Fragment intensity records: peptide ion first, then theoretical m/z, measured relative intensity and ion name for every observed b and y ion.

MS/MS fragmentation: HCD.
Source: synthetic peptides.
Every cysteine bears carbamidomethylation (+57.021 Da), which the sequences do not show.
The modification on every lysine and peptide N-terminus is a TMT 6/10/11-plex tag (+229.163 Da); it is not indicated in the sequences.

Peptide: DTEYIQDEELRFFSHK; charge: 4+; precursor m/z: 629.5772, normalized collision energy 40
moz = 257.171 I = 7 ion = y2^2
moz = 300.687 I = 2 ion = y3^2
moz = 345.197 I = 8 ion = b1
moz = 376.276 I = 32 ion = y1
moz = 446.245 I = 14 ion = b2
moz = 447.755 I = 1 ion = y5^2
moz = 513.335 I = 11 ion = y2
moz = 525.806 I = 2 ion = y6^2
moz = 575.287 I = 100 ion = b3
moz = 582.348 I = 15 ion = y7^2
moz = 600.367 I = 10 ion = y3
moz = 646.869 I = 8 ion = y8^2
moz = 711.391 I = 20 ion = y9^2
moz = 738.351 I = 68 ion = b4
moz = 747.435 I = 5 ion = y4
moz = 768.904 I = 21 ion = y10^2
moz = 811.399 I = 1 ion = b11^2
moz = 832.933 I = 17 ion = y11^2
moz = 851.435 I = 9 ion = b5
moz = 889.475 I = 3 ion = y12^2
moz = 894.503 I = 7 ion = y5
moz = 979.493 I = 1 ion = b6
moz = 1094.520 I = 2 ion = b7

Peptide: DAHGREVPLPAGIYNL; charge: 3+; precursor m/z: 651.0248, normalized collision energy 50
moz = 132.102 I = 19 ion = y1
moz = 246.145 I = 18 ion = y2
moz = 277.150 I = 15 ion = b3^2
moz = 305.661 I = 6 ion = b4^2
moz = 345.197 I = 100 ion = b1
moz = 383.712 I = 57 ion = b5^2
moz = 409.208 I = 2 ion = y3
moz = 416.234 I = 41 ion = b2
moz = 448.233 I = 97 ion = b6^2
moz = 497.767 I = 83 ion = b7^2
moz = 546.293 I = 95 ion = b8^2
moz = 553.293 I = 37 ion = b3
moz = 602.835 I = 79 ion = b9^2
moz = 610.315 I = 17 ion = b4
moz = 651.362 I = 25 ion = b10^2
moz = 686.880 I = 20 ion = b11^2
moz = 715.391 I = 15 ion = b12^2
moz = 766.416 I = 7 ion = b5
moz = 853.465 I = 2 ion = b14^2
moz = 860.488 I = 4 ion = y8
moz = 895.458 I = 9 ion = b6
moz = 994.527 I = 8 ion = b7
moz = 1091.579 I = 2 ion = b8
moz = 1204.664 I = 6 ion = b9

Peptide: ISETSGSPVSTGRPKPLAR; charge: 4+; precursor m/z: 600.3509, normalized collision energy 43
moz = 175.119 I = 63 ion = y1
moz = 246.156 I = 5 ion = y2
moz = 343.254 I = 54 ion = b1
moz = 375.247 I = 1 ion = y8^3
moz = 408.929 I = 2 ion = y9^3
moz = 430.286 I = 53 ion = b2
moz = 437.940 I = 4 ion = y10^3
moz = 455.805 I = 20 ion = y6^2
moz = 456.293 I = 21 ion = y4
moz = 503.314 I = 58 ion = y12^3
moz = 532.325 I = 14 ion = y13^3
moz = 533.856 I = 2 ion = y7^2
moz = 551.332 I = 3 ion = y14^3
moz = 559.329 I = 100 ion = b3
moz = 562.367 I = 5 ion = y8^2
moz = 580.342 I = 2 ion = y15^3
moz = 612.891 I = 11 ion = y9^2
moz = 614.025 I = 1 ion = y16^3
moz = 656.407 I = 68 ion = y10^2
moz = 660.377 I = 46 ion = b4
moz = 705.941 I = 39 ion = y11^2
moz = 718.416 I = 4 ion = b17^3
moz = 742.095 I = 3 ion = b18^3
moz = 747.409 I = 24 ion = b5
moz = 754.467 I = 82 ion = y12^2
moz = 797.983 I = 8 ion = y13^2
moz = 804.430 I = 46 ion = b6
moz = 826.494 I = 18 ion = y14^2
moz = 870.010 I = 12 ion = y15^2
moz = 891.462 I = 24 ion = b7
moz = 910.604 I = 17 ion = y6
moz = 920.534 I = 7 ion = y16^2
moz = 985.055 I = 2 ion = y17^2
moz = 1020.578 I = 2 ion = b16^2
moz = 1028.571 I = 6 ion = y18^2

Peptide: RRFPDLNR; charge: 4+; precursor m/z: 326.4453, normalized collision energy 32
moz = 175.119 I = 55 ion = y1
moz = 181.462 I = 12 ion = b2^3
moz = 193.639 I = 4 ion = b1^2
moz = 230.485 I = 6 ion = b3^3
moz = 262.836 I = 5 ion = b4^3
moz = 271.690 I = 8 ion = b2^2
moz = 289.162 I = 67 ion = y2
moz = 301.178 I = 100 ion = b5^3
moz = 376.887 I = 3 ion = b7^3
moz = 386.271 I = 5 ion = b1
moz = 393.750 I = 15 ion = b4^2
moz = 402.246 I = 76 ion = y3
moz = 451.264 I = 19 ion = b5^2
moz = 459.251 I = 4 ion = y7^2
moz = 517.273 I = 23 ion = y4
moz = 614.326 I = 13 ion = y5

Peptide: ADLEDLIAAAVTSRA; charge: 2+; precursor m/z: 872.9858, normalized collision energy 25
moz = 301.207 I = 40 ion = b1
moz = 416.234 I = 100 ion = b2
moz = 533.304 I = 20 ion = y5
moz = 658.361 I = 30 ion = b4
moz = 675.378 I = 20 ion = y7
moz = 746.416 I = 20 ion = y8
moz = 773.388 I = 90 ion = b5
moz = 828.462 I = 80 ion = b14^2
moz = 859.500 I = 20 ion = y9
moz = 886.472 I = 30 ion = b6
moz = 972.584 I = 100 ion = y10
moz = 999.556 I = 40 ion = b7
moz = 1070.593 I = 30 ion = b8
moz = 1087.611 I = 20 ion = y11
moz = 1216.653 I = 20 ion = y12
moz = 1329.737 I = 50 ion = y13

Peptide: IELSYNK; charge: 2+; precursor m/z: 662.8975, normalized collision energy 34
moz = 343.254 I = 71 ion = b1
moz = 376.276 I = 35 ion = y1
moz = 472.297 I = 100 ion = b2
moz = 490.319 I = 38 ion = y2
moz = 585.381 I = 40 ion = b3
moz = 653.382 I = 36 ion = y3
moz = 672.413 I = 38 ion = b4
moz = 740.414 I = 65 ion = y4
moz = 835.476 I = 18 ion = b5
moz = 853.498 I = 50 ion = y5
moz = 949.519 I = 12 ion = b6
moz = 982.541 I = 57 ion = y6

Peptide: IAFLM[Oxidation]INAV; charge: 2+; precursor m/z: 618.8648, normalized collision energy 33
moz = 118.086 I = 3 ion = y1
moz = 189.123 I = 9 ion = y2
moz = 303.166 I = 4 ion = y3
moz = 343.254 I = 6 ion = b1
moz = 414.291 I = 12 ion = b2
moz = 561.360 I = 43 ion = b3
moz = 674.444 I = 95 ion = b4
moz = 821.479 I = 100 ion = b5
moz = 934.563 I = 16 ion = b6
moz = 1048.606 I = 5 ion = b7

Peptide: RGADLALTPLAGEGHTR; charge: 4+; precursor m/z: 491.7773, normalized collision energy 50
moz = 175.119 I = 11 ion = y1
moz = 207.116 I = 1 ion = y3^2
moz = 235.627 I = 1 ion = y4^2
moz = 276.167 I = 6 ion = y2
moz = 315.182 I = 100 ion = b4^2
moz = 371.724 I = 27 ion = b5^2
moz = 386.271 I = 3 ion = b1
moz = 407.243 I = 44 ion = b6^2
moz = 413.226 I = 2 ion = y3
moz = 463.785 I = 12 ion = b7^2
moz = 470.247 I = 11 ion = y4
moz = 514.309 I = 3 ion = b8^2
moz = 599.290 I = 2 ion = y5
moz = 629.357 I = 25 ion = b4
moz = 656.311 I = 8 ion = y6
moz = 727.348 I = 10 ion = y7
moz = 742.441 I = 14 ion = b5
moz = 813.478 I = 23 ion = b6
moz = 840.432 I = 2 ion = y8
moz = 926.562 I = 3 ion = b7